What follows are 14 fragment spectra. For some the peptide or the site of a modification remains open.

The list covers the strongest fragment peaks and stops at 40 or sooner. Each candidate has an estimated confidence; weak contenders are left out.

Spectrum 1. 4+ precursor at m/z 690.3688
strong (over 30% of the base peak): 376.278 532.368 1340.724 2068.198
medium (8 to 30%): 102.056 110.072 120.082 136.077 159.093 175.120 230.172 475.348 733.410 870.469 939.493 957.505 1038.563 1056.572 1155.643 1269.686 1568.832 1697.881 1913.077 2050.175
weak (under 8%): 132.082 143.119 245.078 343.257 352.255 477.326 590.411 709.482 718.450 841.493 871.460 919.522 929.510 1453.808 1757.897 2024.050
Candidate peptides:
#1 (+229.16)-EFINHSVVNALDEAASNWGVK(+229.16) (confidence 99%)
Precursor error: -1.1 ppm
Intensity explained: 66%
From protein: Membrane protease subunits, stomatin/prohibitin homologs (H16_A2036, Q0KA35)
Protein positions: 138-158
Peak assignments:
376.28 y1
475.35 y2
532.37 y3
718.45 y4
919.52 y6
733.41 b4
870.47 b5
957.51 b6
1056.57 b7
1155.64 b8
1269.69 b9
1340.72 b10
1453.81 b11
1568.83 b12
1697.88 b13
939.49 b6-H2O
1038.56 b7-H2O
929.51 a6
245.08 int. DE
102.06 immonium E
110.07 immonium H
120.08 immonium F
159.09 immonium W
230.17 intact tag

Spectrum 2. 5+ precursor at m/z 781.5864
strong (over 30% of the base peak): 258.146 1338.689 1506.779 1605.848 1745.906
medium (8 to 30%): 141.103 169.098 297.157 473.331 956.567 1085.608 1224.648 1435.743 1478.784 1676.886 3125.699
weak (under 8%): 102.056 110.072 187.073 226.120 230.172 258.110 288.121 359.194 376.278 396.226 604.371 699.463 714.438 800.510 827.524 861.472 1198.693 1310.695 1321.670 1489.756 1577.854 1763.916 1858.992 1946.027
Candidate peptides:
#1 (+229.16)-GVTVITHGDDNPAVASISQPAGAVSEAAEGGEAAGETPAA (confidence 90%)
Precursor error: -0.4 ppm
Intensity explained: 84%
From protein: Large ribosomal subunit protein bL25 (rplY, Q0KEP9)
Protein positions: 166-205
Peak assignments:
258.15 y3
359.19 y4
699.46 b5
800.51 b6
1224.65 b10
1338.69 b11
1435.74 b12
1506.78 b13
1605.85 b14
1676.89 b15
1763.92 b16
1321.67 b11-NH3
1489.76 b13-NH3
1745.91 b16-H2O
1858.99 b17-H2O
1946.03 b18-H2O
1310.70 a11
1478.78 a13
1577.85 a14
141.10 int. PA-CO
169.10 int. PA
187.07 int. EG
226.12 int. QP
258.11 int. AEG
288.12 int. SEA
297.16 int. QPA
396.23 int. PAGAV
102.06 immonium E
110.07 immonium H
230.17 intact tag

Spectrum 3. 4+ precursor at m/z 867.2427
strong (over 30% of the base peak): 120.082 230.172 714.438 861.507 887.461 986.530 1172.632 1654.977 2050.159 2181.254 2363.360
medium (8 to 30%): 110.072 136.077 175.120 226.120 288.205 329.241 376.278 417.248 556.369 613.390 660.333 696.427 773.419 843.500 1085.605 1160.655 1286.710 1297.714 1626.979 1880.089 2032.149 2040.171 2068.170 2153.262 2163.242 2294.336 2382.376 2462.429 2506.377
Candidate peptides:
#1 (+229.16)-VAGVGTFVAEHK(+229.16)PQSTLLSVVNLQDEIR (confidence 99%)
Precursor error: +0.6 ppm
Intensity explained: 93%
From protein: Histidine utilization repressor (hutC, Q0K7C7)
Protein positions: 74-101
Peak assignments:
175.12 y1
288.21 y2
417.25 y3
660.33 y5
773.42 y6
887.46 y7
986.53 y8
1085.61 y9
1172.63 y10
2506.38 y20
329.24 b1
556.37 b4
613.39 b5
714.44 b6
861.51 b7
1160.66 b10
1297.71 b11
1654.98 b12
1880.09 b14
2068.17 b16
2181.25 b17
2294.34 b18
696.43 b6-H2O
843.50 b7-H2O
2050.16 b16-H2O
2163.24 b17-H2O
2363.36 b19-H2O
2462.43 b20-H2O
1626.98 a12
2040.17 a16
2153.26 a17
226.12 int. PQ
110.07 immonium H
120.08 immonium F
230.17 intact tag

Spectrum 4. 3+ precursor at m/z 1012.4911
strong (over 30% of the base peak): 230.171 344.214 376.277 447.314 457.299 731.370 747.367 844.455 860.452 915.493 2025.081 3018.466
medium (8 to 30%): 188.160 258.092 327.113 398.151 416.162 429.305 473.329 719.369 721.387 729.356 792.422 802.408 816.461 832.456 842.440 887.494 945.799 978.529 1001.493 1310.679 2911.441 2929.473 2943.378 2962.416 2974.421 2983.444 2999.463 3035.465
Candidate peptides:
#1 (+229.16)-M(+15.99)PAEGLAGAMPSGGATTMASQAMPRQDR (confidence 60%)
Peak assignments:
802.41 y6
731.37 b5
844.46 b6
915.49 b7
816.46 a6
887.49 a7
3035.47 precursor
230.17 intact tag

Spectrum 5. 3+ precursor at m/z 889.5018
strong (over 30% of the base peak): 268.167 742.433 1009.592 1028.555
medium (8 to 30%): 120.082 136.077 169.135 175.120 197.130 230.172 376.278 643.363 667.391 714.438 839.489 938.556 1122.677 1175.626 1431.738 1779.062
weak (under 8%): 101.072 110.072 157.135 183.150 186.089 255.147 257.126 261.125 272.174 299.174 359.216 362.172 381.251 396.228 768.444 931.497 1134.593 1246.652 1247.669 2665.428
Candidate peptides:
#1 (+229.16)-EINGVPVAIIGQAFPYTPIANPR (confidence 99%)
Precursor error: +1.5 ppm
Intensity explained: 91%
From protein: 5'-Nucleotidase/2',3'-cyclic phosphodiesterase or related esterase (soxB, Q0K5V0)
Protein positions: 219-241
Peak assignments:
175.12 y1
272.17 y2
667.39 y6
768.44 y7
931.50 y8
1028.56 y9
1175.63 y10
1246.65 y11
1431.74 y13
359.22 b1
643.36 b4
742.43 b5
839.49 b6
938.56 b7
1009.59 b8
1122.68 b9
255.15 y2-NH3
714.44 a5
169.14 int. VP-CO
186.09 int. GQ
197.13 int. VP
257.13 int. GQA
261.13 int. PY
268.17 int. PVA
299.17 int. IGQ
362.17 int. PYT
381.25 int. PVAI
396.23 int. PIAN
101.07 immonium Q
120.08 immonium F
136.08 immonium Y
230.17 intact tag

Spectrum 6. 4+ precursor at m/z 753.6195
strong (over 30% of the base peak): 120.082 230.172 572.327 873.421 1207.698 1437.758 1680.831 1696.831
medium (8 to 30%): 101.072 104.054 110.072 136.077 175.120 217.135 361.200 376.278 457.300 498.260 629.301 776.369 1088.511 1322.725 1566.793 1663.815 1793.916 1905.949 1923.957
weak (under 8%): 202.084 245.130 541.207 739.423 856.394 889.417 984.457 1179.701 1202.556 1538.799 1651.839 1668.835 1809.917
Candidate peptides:
#1 (+229.16)-GGLDFM(+15.99)K(+229.16)DDENINSQPFMHWR (confidence 99%)
Precursor error: +0.6 ppm
Intensity explained: 66%
Peak assignments:
175.12 y1
361.20 y2
498.26 y3
629.30 y4
776.37 y5
873.42 y6
1088.51 y8
1202.56 y9
457.30 b3
572.33 b4
1696.83 b11
1809.92 b12
1923.96 b13
856.39 y6-NH3
984.46 y7-NH3
1905.95 b13-H2O
1668.84 a11
202.08 int. NS
217.14 int. PF-CO
245.13 int. PF
101.07 immonium Q
104.05 immonium M
110.07 immonium H
120.08 immonium F
230.17 intact tag

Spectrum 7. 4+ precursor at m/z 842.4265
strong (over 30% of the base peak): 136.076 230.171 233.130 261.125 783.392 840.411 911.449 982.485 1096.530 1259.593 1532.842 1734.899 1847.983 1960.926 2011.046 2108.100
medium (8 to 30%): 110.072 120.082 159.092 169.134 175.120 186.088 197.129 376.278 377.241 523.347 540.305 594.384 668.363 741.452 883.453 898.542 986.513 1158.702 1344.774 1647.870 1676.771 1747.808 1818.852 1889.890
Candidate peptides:
#1 (+229.16)-FYQDGAANYPYLSDGMWFLTQHK(+229.16)R (confidence 99%)
Precursor error: +2.1 ppm
Intensity explained: 83%
From protein: ABC-type transporter, periplasmic component: NitT family (H16_A0359, Q0KER1)
Protein positions: 347-370
Peak assignments:
175.12 y1
898.54 y5
1158.70 y7
1344.77 y8
1532.84 y10
1647.87 y11
1734.90 y12
1847.98 y13
2011.05 y14
2108.10 y15
377.24 b1
540.31 b2
668.36 b3
783.39 b4
840.41 b5
911.45 b6
982.49 b7
1096.53 b8
1259.59 b9
883.45 a6
186.09 int. AN
233.13 int. YP-CO
261.13 int. YP
110.07 immonium H
120.08 immonium F
136.08 immonium Y
159.09 immonium W
230.17 intact tag

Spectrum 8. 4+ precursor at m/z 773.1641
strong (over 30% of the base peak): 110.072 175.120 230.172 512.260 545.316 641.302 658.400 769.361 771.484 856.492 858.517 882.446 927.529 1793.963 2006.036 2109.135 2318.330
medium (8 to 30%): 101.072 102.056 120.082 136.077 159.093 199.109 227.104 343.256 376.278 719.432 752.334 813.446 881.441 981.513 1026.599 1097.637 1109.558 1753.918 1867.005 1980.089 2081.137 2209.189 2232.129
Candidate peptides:
#1 (+229.16)-LSDLISPEPDTRAELLEVLQEAHER (confidence 99%)
Precursor error: +1.0 ppm
Intensity explained: 72%
From protein: Magnesium and cobalt efflux protein CorC (corC, Q0KE96)
Protein positions: 26-50
Peak assignments:
175.12 y1
512.26 y4
641.30 y5
769.36 y6
882.45 y7
981.51 y8
1793.96 y15
2006.04 y17
2232.13 y19
343.26 b1
545.32 b3
658.40 b4
771.48 b5
858.52 b6
1753.92 b14
1867.01 b15
1980.09 b16
2109.14 b17
752.33 y6-NH3
2081.14 a17
199.11 int. PE-CO
227.10 int. PE
101.07 immonium Q
102.06 immonium E
110.07 immonium H
230.17 intact tag

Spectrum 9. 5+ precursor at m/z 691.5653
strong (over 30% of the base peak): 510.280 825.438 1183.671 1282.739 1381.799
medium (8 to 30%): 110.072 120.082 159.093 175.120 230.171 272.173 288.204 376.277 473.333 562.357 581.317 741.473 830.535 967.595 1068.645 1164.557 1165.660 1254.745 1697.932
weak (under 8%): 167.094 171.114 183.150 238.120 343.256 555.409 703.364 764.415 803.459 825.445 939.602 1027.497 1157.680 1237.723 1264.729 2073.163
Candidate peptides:
#1 (+229.16)-LLVFAGHTDVVPTGPLEQWHSDPFAPTHR (confidence 99%)
Precursor error: +2.0 ppm
Intensity explained: 74%
From protein: Succinyl-diaminopimelate desuccinylase (dapE, Q0KA02)
Protein positions: 68-96
Peak assignments:
175.12 y1
510.28 y4
581.32 y5
825.44 y7
1027.50 y9
1164.56 y10
343.26 b1
555.41 b3
830.54 b6
967.60 b7
1068.65 b8
1183.67 b9
1282.74 b10
1381.80 b11
1165.66 b9-H2O
1264.73 b10-H2O
939.60 a7
1254.75 a10
110.07 immonium H
120.08 immonium F
159.09 immonium W
230.17 intact tag

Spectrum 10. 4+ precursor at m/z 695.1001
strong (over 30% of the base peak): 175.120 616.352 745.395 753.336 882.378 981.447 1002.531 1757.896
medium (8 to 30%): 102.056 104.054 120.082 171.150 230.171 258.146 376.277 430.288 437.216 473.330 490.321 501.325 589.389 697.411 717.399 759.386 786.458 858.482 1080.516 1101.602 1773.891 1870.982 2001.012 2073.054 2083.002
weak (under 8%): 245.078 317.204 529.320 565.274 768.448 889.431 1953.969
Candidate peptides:
#1 (+229.16)-ASEAGGGAEAATLRDEAAAAFQAWAR (confidence 60%)
Peak assignments:
175.12 y1
759.39 b7
2001.01 y19-H2O
102.06 immonium E
120.08 immonium F
230.17 intact tag

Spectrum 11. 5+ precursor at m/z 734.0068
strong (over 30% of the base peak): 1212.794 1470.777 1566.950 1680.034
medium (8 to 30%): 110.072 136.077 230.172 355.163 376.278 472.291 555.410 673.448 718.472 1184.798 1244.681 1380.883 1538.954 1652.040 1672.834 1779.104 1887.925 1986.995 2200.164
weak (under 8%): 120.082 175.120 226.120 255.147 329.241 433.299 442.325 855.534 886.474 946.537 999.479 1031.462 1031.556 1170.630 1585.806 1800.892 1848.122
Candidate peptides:
#1 (+229.16)-VLLYHK(+229.16)PAGEIVSQSDPEGRPTVFDSLPR (confidence 99%)
Precursor error: -0.2 ppm
Intensity explained: 89%
From protein: Pseudouridine synthase (H16_A2309, Q0K9B6)
Protein positions: 287-315
Peak assignments:
175.12 y1
472.29 y4
1031.56 y9
1244.68 y11
1470.78 y13
1585.81 y14
1672.83 y15
1800.89 y16
1887.93 y17
1987.00 y18
329.24 b1
442.33 b2
555.41 b3
718.47 b4
855.53 b5
1212.79 b6
1380.88 b8
1566.95 b10
1680.03 b11
1779.10 b12
255.15 y2-NH3
1170.63 y10-NH3
1848.12 b13-H2O
1184.80 a6
1538.95 a10
1652.04 a11
226.12 int. PAG
355.16 int. PAGE
110.07 immonium H
120.08 immonium F
136.08 immonium Y
230.17 intact tag

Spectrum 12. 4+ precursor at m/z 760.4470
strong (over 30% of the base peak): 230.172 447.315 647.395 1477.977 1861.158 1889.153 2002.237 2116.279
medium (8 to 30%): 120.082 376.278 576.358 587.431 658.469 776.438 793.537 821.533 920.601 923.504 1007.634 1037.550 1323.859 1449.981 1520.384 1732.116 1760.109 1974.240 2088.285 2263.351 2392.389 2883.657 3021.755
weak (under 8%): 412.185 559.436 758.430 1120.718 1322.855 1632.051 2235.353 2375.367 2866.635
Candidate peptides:
#1 (+229.16)-K(+229.16)AYVSLK(+229.16)PGQEINFEAEAK(+229.16) (confidence 99%)
Precursor error: -1.1 ppm
Intensity explained: 91%
From protein: Large ribosomal subunit protein uL23 (rplW, Q0K621)
Protein positions: 86-104
Peak assignments:
376.28 y1
447.32 y2
576.36 y3
647.40 y4
776.44 y5
923.50 y6
1037.55 y7
587.43 b1
658.47 b2
821.53 b3
920.60 b4
1007.63 b5
1120.72 b6
1477.98 b7
1632.05 b9
1760.11 b10
1889.15 b11
2002.24 b12
2116.28 b13
2263.35 b14
2392.39 b15
758.43 y5-H2O
2375.37 b15-NH3
559.44 a1
793.54 a3
1449.98 a7
1732.12 a10
1861.16 a11
1974.24 a12
2088.29 a13
2235.35 a14
412.19 int. PGQE
120.08 immonium F
230.17 intact tag

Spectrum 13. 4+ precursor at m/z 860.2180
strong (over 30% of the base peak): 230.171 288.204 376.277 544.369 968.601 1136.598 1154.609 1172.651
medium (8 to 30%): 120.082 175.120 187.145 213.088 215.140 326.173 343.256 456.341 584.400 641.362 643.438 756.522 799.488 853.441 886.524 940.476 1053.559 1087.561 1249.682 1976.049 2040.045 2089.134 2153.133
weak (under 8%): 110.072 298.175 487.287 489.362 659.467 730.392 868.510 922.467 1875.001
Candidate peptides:
#1 (+229.16)-LLQSQSTNAILTTFNEVNM(+15.99)K(+229.16)PVMDLR (confidence 85%)
Precursor error: -1.0 ppm
Intensity explained: 37%
From protein: Dihydrolipoyllysine-residue succinyltransferase component of 2-oxoglutarate dehydrogenase complex (sucB, P52993)
Protein positions: 203-228
Peak assignments:
175.12 y1
288.20 y2
730.39 y6
2040.05 y15
2153.13 y16
343.26 b1
456.34 b2
584.40 b3
799.49 b5
886.52 b6
1172.65 b9
1875.00 y14-CH4SO
1976.05 y15-CH4SO
2089.13 y16-CH4SO
868.51 b6-H2O
120.08 immonium F
230.17 intact tag

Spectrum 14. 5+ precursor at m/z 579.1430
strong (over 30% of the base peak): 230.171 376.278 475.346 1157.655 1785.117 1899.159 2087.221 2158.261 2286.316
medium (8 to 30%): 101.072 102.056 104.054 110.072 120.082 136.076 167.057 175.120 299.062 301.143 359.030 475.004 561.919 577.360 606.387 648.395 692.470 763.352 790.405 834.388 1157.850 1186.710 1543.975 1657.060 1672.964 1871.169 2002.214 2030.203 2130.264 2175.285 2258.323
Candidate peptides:
#1 (+229.16)-EIELK(+229.16)DK(+229.16)LQNMGAQMVK(+229.16) (confidence 99%)
Precursor error: -0.3 ppm
Intensity explained: 68%
From protein: Chaperonin GroEL (groEL, Q0KDR7)
Protein positions: 59-75
Peak assignments:
376.28 y1
475.35 y2
606.39 y3
1186.71 b6
1543.98 b7
1657.06 b8
1785.12 b9
1899.16 b10
2030.20 b11
2087.22 b12
2158.26 b13
2286.32 b14
1871.17 a10
2002.21 a11
2130.26 a13
2258.32 a14
101.07 immonium Q
102.06 immonium E
104.05 immonium M
230.17 intact tag

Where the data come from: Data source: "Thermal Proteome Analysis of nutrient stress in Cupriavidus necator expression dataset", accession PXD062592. Taxon: Cupriavidus necator H16. For digestion, trypsin was used. Instrument = Q Exactive. Processing: isotope clusters collapsed and converted to charge 1; other peaks left as measured.